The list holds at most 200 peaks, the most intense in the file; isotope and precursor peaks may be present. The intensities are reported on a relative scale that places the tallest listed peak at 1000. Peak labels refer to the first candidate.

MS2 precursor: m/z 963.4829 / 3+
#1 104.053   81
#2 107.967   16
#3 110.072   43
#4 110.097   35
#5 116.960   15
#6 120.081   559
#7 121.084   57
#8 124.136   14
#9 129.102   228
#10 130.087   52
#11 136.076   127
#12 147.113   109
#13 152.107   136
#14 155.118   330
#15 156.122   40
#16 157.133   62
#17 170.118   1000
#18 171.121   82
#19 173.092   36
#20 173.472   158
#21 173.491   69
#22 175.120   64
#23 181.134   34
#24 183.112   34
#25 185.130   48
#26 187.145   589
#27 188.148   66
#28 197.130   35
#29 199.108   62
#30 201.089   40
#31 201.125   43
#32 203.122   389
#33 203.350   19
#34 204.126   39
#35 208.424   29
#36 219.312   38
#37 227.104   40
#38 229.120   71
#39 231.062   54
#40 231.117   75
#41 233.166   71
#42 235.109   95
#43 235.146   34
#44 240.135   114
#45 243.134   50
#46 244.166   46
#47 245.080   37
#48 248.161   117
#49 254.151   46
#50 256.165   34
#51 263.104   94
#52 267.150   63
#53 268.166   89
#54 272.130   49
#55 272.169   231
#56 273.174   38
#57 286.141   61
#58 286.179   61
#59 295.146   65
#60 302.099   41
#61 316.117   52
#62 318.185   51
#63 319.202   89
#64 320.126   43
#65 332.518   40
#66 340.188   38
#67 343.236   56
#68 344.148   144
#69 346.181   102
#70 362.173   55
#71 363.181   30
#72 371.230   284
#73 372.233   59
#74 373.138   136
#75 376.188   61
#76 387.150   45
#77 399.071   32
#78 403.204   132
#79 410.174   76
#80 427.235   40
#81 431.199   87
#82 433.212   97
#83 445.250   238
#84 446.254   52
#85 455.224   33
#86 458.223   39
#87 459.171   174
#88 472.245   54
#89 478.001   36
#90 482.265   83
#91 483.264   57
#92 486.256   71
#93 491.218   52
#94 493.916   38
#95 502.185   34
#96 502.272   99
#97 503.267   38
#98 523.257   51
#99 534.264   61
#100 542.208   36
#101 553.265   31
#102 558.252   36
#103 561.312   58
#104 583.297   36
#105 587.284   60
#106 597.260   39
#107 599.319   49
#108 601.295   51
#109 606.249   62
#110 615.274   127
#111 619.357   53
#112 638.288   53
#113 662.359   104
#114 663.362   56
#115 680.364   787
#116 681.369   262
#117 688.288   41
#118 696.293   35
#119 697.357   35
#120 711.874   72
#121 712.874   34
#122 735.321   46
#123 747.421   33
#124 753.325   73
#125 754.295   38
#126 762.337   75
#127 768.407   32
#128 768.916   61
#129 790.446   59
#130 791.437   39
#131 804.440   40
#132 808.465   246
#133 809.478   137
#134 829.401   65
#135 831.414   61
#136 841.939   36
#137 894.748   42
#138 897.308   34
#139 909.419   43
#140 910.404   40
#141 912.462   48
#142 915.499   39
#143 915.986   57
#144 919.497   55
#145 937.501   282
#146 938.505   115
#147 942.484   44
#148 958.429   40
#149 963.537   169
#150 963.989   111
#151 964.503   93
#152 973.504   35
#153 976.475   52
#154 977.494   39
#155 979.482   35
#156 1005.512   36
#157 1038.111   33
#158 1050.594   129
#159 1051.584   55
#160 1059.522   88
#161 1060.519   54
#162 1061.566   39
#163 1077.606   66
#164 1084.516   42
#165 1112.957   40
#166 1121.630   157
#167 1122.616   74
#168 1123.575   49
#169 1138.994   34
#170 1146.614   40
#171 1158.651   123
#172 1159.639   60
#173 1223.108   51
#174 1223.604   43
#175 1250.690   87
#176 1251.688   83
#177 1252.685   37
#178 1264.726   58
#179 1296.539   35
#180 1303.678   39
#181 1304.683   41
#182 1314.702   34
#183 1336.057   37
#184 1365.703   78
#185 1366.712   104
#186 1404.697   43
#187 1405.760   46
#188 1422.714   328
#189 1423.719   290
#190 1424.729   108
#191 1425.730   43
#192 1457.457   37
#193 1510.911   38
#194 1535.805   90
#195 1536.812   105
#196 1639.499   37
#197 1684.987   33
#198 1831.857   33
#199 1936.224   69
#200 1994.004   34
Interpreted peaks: y1 +K at 147.113 | y2 +T at 248.161 | y3 +A at 319.202 | y4 +Y at 482.265 | y6 +PT at 680.364 | y7 +K at 808.465 | y8 +E at 937.501 | y9 +I at 1050.594 | y10 +A at 1121.630 | y10²⁺ at 561.312 | y11 +E at 1250.690 | y12 +D at 1365.703 | y13 +G at 1422.714 | y13²⁺ at 711.874 | y14 +I at 1535.805 | y14²⁺ at 768.407 | y15²⁺ +F at 841.939 | b2 +VM at 231.117 | b3 +K[+86.0368] at 445.250 | b4 +G at 502.272 | b9 at 1059.522 | b17²⁺ at 976.475 | y1-H2O at 129.102 | y1-NH3 at 130.087 | y6-H2O at 662.359 | y7-H2O at 790.446 | y7-NH3 at 791.437 | y8-H2O at 919.497 | y13-H2O at 1404.697 | b3-H2O at 427.235 | a2 at 203.122 | internal IGD at 286.141 | internal GDE at 302.099 | internal DEA at 316.117 | internal FIG at 318.185 | internal DDL at 344.148 | internal PTY at 362.173 | internal K[+86.0368]GV at 371.230 | internal GDEA at 373.138 | internal LDF at 376.188 | internal GVDD at 387.150 | internal MK[+86.0368]G at 403.204 | internal DFF at 410.174 | internal FIGD at 433.212 | internal DDLD at 459.171 | internal K[+86.0368]GVD at 486.256 | internal DLDF at 491.218 | internal LDFF at 523.257 | immonium M at 104.053 | immonium F at 120.081 | immonium Y at 136.076 | immonium F iso1 at 121.084 | a2 iso1 at 204.126 | internal K[+86.0368]GV iso1 at 372.233 | b3 iso1 at 446.254 | y4 iso1 at 483.264 | y6-H2O iso1 at 663.362 | y6 iso1 at 681.369 | y8 iso1 at 938.505 | b9 iso1 at 1060.519 | y11 iso1 at 1251.688 | y11 iso2 at 1252.685 | y12 iso1 at 1366.712 | y13 iso1 at 1423.719 | y13 iso2 at 1424.729 | y13 iso3 at 1425.730 | y14 iso1 at 1536.812
Match: VMK[+86.0368]GVDDLDFFIGDEAIEKPTYATK (confidence 90%)
Formula: C131H202N28O43S; Monoisotopic mass: 2887.4201 Da; Precursor error: +2.3 ppm; Matched intensity: 48%; Backbone bonds with an ion: 18 of 24; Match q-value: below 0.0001; Source protein: Actin-related protein 3 (Actr3, Q99JY9); Position in protein: 51-75; Measured neutral mass: 2887.427 Da

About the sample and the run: The sample is from Mus musculus. Protease for the digest: trypsin. These are HCD spectra acquired on Q Exactive Plus.